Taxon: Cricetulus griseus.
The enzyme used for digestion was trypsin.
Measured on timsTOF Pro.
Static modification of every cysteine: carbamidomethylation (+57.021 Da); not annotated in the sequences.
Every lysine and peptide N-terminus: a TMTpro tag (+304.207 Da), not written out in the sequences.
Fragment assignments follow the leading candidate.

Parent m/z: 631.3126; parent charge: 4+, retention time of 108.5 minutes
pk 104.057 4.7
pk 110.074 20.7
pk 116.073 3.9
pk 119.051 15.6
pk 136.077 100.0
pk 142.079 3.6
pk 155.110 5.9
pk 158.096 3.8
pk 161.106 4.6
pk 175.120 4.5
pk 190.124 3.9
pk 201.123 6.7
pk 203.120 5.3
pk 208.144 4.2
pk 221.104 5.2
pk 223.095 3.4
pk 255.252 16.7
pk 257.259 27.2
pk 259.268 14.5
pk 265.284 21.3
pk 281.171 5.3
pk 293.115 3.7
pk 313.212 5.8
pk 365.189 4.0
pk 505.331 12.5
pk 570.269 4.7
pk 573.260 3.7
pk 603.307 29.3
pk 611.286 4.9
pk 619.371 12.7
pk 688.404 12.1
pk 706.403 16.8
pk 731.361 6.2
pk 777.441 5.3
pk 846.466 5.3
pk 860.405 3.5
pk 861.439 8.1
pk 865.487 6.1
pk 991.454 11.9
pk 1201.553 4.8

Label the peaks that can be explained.
175.120	y1 +R
603.307	y5
731.361	y6 +Q
860.405	y7 +E
991.454	y8 +M
505.331	b2 +SL
619.371	b3 +N
706.403	b4 +S
777.441	b5 +A
1201.553	y10-H2O
688.404	b4-H2O
846.466	b6-H2O
110.074	imm(H)
136.077	imm(Y)

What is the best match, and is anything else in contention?
SLNSASYLYEVMEQPHHGR
Confidence: secure

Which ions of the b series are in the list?
b2, b3, b4 and b5.